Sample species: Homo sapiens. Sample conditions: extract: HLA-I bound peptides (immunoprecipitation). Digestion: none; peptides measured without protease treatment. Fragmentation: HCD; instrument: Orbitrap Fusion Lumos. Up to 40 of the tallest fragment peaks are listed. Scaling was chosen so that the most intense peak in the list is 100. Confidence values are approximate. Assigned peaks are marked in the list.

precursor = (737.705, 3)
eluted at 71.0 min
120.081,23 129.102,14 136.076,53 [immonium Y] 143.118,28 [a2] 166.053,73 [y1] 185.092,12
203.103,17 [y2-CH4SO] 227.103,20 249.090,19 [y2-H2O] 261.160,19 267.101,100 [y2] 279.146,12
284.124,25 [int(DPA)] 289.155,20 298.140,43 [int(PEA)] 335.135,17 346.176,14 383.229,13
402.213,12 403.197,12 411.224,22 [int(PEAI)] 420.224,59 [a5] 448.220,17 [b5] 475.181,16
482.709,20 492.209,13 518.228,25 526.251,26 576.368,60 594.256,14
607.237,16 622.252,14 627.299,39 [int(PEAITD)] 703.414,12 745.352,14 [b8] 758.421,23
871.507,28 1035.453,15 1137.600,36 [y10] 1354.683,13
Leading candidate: GLGGYPEAITDPAYKGQILTM(ox)
Probability correct: 0.90
Modified residues: oxidation on M21
From protein: Carbamoyl-phosphate synthase [ammonia], mitochondrial (CPS1, P31327)
Residues: 76-96
Species: Homo sapiens